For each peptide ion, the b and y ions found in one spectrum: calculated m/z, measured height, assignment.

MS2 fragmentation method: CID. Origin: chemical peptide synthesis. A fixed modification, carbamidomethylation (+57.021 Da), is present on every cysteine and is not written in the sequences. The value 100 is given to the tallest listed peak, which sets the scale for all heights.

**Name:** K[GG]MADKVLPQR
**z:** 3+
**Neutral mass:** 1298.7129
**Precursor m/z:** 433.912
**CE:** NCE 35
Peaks
175.119[2] [y1] / 200.619[10] [y3²⁺]
257.161[4] [y4²⁺] / 303.178[2] [y2]
306.695[2] [y5²⁺] / 344.676[4] [b5²⁺]
370.742[5] [y6²⁺] / 374.186[5] [b2]
394.210[19] [b6²⁺] / 400.230[100] [y3]
428.256[7] [y7²⁺] / 445.223[2] [b3]
450.752[51] [b7²⁺] / 463.775[12] [y8²⁺]
499.279[3] [b8²⁺] / 513.314[21] [y4]
529.295[4] [y9²⁺] / 560.250[5] [b4]
563.308[1] [b9²⁺] / 612.383[4] [y5]
688.345[8] [b5] / 787.413[7] [b6]
900.497[2] [b7]
$$$$

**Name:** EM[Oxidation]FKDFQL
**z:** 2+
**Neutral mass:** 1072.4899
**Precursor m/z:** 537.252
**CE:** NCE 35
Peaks
260.160[28] [y2] / 277.085[11] [b2]
325.679[4] [y5²⁺] / 399.213[22] [y6²⁺]
407.229[44] [y3] / 424.154[11] [b3]
471.705[100] [b7²⁺] / 522.256[17] [y4]
650.351[26] [y5] / 667.276[9] [b5]
797.419[57] [y6] / 814.344[19] [b6]
942.403[11] [b7] / 944.455[4] [y7]
$$$$

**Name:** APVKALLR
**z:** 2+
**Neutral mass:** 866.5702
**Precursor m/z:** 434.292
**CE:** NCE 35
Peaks
169.097[18] [b2] / 175.119[13] [y1]
198.634[1] [b4²⁺] / 268.166[12] [b3]
288.203[8] [y2] / 290.694[4] [b6²⁺]
300.713[7] [y5²⁺] / 347.237[3] [b7²⁺]
350.247[16] [y6²⁺] / 396.261[10] [b4]
398.774[100] [y7²⁺] / 401.287[16] [y3]
467.298[5] [b5] / 472.324[65] [y4]
580.382[5] [b6] / 600.419[57] [y5]
693.466[8] [b7] / 699.488[29] [y6]
796.540[3] [y7]
$$$$

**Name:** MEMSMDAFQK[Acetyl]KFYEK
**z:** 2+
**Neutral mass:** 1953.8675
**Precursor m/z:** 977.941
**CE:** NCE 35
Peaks
392.131[5] [b3] / 439.219[21] [y3]
479.163[5] [b4] / 506.777[2] [y7²⁺]
580.311[1] [y8²⁺] / 586.287[45] [y4]
610.203[3] [b5] / 615.830[12] [y9²⁺]
621.254[1] [b10²⁺] / 673.343[8] [y10²⁺]
714.382[33] [y5] / 725.230[14] [b6]
738.863[12] [y11²⁺] / 758.835[4] [b12²⁺]
782.379[37] [y12²⁺] / 796.267[4] [b7]
840.367[5] [b13²⁺] / 847.899[87] [y13²⁺]
884.488[46] [y6] / 904.888[9] [b14²⁺]
912.421[15] [y14²⁺] / 943.336[10] [b8]
1012.546[28] [y7] / 1071.394[5] [b9]
1159.615[53] [y8] / 1230.652[100] [y9]
1241.500[16] [b10] / 1345.679[56] [y10]
1369.595[8] [b11] / 1476.719[21] [y11]
1516.663[23] [b12] / 1563.751[15] [y12]
1679.727[22] [b13] / 1694.792[8] [y13]
1808.769[17] [b14]
$$$$

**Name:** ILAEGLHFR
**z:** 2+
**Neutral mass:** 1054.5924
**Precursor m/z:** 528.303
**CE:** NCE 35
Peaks
175.119[4] [y1] / 227.175[25] [b2]
298.213[7] [b3] / 315.180[6] [y5²⁺]
322.187[14] [y2] / 379.701[5] [y6²⁺]
415.219[62] [y7²⁺] / 427.255[8] [b4]
441.248[1] [b8²⁺] / 459.246[25] [y3]
471.761[37] [y8²⁺] / 484.277[8] [b5]
572.330[7] [y4] / 597.361[5] [b6]
629.352[43] [y5] / 734.420[10] [b7]
758.394[26] [y6] / 829.432[100] [y7]
881.488[5] [b8] / 942.516[6] [y8]
$$$$

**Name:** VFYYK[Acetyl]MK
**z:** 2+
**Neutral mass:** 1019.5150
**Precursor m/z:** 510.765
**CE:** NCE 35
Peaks
247.144[26] [b2] / 278.153[1] [y2]
387.696[2] [y5²⁺] / 410.207[5] [b3]
448.259[4] [y3] / 461.231[3] [y6²⁺]
573.271[1] [b4] / 611.322[14] [y4]
743.376[1] [b5] / 774.385[100] [y5]
874.417[3] [b6] / 921.454[5] [y6]
$$$$

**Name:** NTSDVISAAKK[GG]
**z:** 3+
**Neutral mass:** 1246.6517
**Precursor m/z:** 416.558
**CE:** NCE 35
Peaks
131.081[1] [y1²⁺] / 216.098[28] [b2]
230.648[2] [y3²⁺] / 261.156[6] [y1]
266.166[10] [y4²⁺] / 303.130[1] [b3]
309.682[83] [y5²⁺] / 366.224[16] [y6²⁺]
389.251[11] [y2] / 460.288[39] [y3]
473.272[11] [y8²⁺] / 494.259[2] [b10²⁺]
517.225[100] [b5] / 531.325[25] [y4]
567.312[47] [y10²⁺] / 618.357[76] [y5]
630.309[8] [b6] / 717.341[1] [b7]
731.441[5] [y6]
$$$$

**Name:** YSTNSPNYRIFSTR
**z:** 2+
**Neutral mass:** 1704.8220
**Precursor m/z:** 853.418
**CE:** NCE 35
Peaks
251.103[6] [b2] / 276.167[17] [y2]
363.199[34] [y3] / 466.193[17] [b4]
471.761[6] [y7²⁺] / 510.267[51] [y4]
528.783[6] [y8²⁺] / 542.246[17] [b9²⁺]
553.225[37] [b5] / 577.309[86] [y9²⁺]
598.788[23] [b10²⁺] / 620.825[63] [y10²⁺]
623.351[100] [y5] / 650.278[14] [b6]
677.847[63] [y11²⁺] / 715.839[29] [b12²⁺]
728.371[34] [y12²⁺] / 764.321[11] [b7]
766.362[23] [b13²⁺] / 771.887[69] [y13²⁺]
927.384[20] [b8] / 942.516[20] [y7]
1056.558[9] [y8] / 1083.485[51] [b9]
1153.611[11] [y9] / 1196.569[37] [b10]
1240.643[6] [y10] / 1343.638[54] [b11]
1430.670[23] [b12] / 1531.718[71] [b13]
$$$$

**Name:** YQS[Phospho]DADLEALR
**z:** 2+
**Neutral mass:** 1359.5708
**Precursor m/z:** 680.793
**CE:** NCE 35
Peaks
288.203[11] [y2] / 292.129[53] [b2]
359.240[45] [y3] / 451.733[1] [y8²⁺]
459.128[13] [b3] / 488.283[59] [y4]
535.232[3] [y9²⁺] / 574.154[21] [b4]
599.261[24] [y10²⁺] / 601.367[43] [y5]
645.192[13] [b5] / 716.394[52] [y6]
760.219[21] [b6] / 787.431[45] [y7]
873.303[5] [b7] / 902.458[37] [y8]
1002.345[8] [b8] / 1069.456[100] [y9]
1073.382[4] [b9] / 1186.466[17] [b10]
$$$$

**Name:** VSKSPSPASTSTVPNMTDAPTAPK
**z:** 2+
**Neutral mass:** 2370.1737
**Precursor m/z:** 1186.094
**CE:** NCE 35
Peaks
402.235[2] [b4] / 513.303[8] [y5]
584.340[23] [y6] / 586.320[2] [b6]
699.367[2] [y7] / 754.409[2] [b8]
800.415[5] [y8] / 841.441[2] [b9]
893.438[4] [y18²⁺] / 894.428[2] [b18²⁺]
931.455[2] [y9] / 942.489[3] [b10]
985.480[14] [y20²⁺] / 1028.996[9] [y21²⁺]
1029.521[6] [b11] / 1045.498[4] [y10]
1064.515[4] [b22²⁺] / 1093.044[14] [y22²⁺]
1113.041[4] [b23²⁺] / 1130.569[7] [b12]
1136.560[7] [y23²⁺] / 1142.551[100] [y11]
1229.637[31] [b13] / 1241.620[13] [y12]
1342.667[7] [y13] / 1429.699[11] [y14]
1440.733[2] [b15] / 1530.747[7] [y15]
1571.773[2] [b16] / 1617.779[9] [y16]
1672.821[1] [b17] / 1688.816[1] [y17]
1785.869[11] [y18] / 1787.848[23] [b18]
1858.885[8] [b19] / 1872.901[2] [y19]
1969.953[6] [y20]
$$$$

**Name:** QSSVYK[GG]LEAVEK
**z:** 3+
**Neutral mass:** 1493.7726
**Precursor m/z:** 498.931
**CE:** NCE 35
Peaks
147.113[4] [y1] / 188.116[1] [y3²⁺]
216.098[2] [b2] / 276.155[12] [y2]
288.155[7] [y5²⁺] / 344.697[8] [y6²⁺]
375.224[22] [y3] / 402.198[29] [b4]
404.203[9] [b6²⁺] / 446.261[67] [y4]
460.745[20] [b7²⁺] / 465.766[75] [y7²⁺]
525.267[4] [b8²⁺] / 547.298[100] [y8²⁺]
560.785[2] [b9²⁺] / 565.262[14] [b5]
575.304[89] [y5] / 596.832[3] [y9²⁺]
610.320[3] [b10²⁺] / 640.348[11] [y10²⁺]
674.841[6] [b11²⁺] / 683.864[6] [y11²⁺]
688.388[74] [y6] / 807.400[2] [b6]
930.525[4] [y7]
$$$$

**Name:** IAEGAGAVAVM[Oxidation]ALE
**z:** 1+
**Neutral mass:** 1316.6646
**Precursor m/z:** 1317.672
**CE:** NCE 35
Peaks
570.288[3] [b7] / 578.285[1] [y5]
649.323[4] [y6] / 669.357[16] [b8]
740.394[25] [b9] / 748.391[8] [y7]
839.462[37] [b10] / 876.450[7] [y9]
947.487[2] [y10] / 986.498[31] [b11]
1004.508[15] [y11] / 1057.535[53] [b12]
1133.551[9] [y12] / 1170.619[100] [b13]
1204.588[2] [y13]
$$$$